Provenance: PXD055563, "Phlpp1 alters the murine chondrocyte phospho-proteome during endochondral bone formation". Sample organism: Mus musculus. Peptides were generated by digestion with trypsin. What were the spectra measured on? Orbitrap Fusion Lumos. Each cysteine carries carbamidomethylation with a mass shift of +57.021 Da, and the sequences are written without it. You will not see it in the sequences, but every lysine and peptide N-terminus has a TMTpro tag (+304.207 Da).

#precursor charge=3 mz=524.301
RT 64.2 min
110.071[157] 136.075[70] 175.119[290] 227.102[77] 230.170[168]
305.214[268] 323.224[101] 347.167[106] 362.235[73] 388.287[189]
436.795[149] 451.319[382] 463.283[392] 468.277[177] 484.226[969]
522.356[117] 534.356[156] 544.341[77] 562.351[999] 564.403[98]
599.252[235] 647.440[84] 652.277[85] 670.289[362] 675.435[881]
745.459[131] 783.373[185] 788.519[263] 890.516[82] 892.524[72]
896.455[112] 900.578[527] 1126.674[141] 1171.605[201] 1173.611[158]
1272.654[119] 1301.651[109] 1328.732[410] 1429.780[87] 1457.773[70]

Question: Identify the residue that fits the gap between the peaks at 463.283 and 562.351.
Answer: For a gap of 99.068, the match is valine (V), with residue mass 99.068.

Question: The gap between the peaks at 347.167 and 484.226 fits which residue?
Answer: Gap of 137.059 observed, consistent with residue mass 137.059 for histidine (H).

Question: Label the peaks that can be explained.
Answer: 110.07 [immonium H], 175.12 [y1], 305.21 [whole tag], 347.17 [y3], 362.24 [b1], 463.28 [b2], 484.23 [y4], 534.36 [a3], 544.34 [b3-H2O], 562.35 [b3], 599.25 [y5], 647.44 [a4], 652.28 [y6-H2O], 670.29 [y6], 675.44 [b4], 783.37 [y7], 788.52 [b5], 896.46 [y8]

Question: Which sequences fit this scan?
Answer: GTVIIIAN[Deamidated]HGDR 0.99

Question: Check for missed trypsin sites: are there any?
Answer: It has none.

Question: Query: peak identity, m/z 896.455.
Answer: Peak m/z 896.455 -> y8: the last 8 residues (IIANHGDR), charge 1+.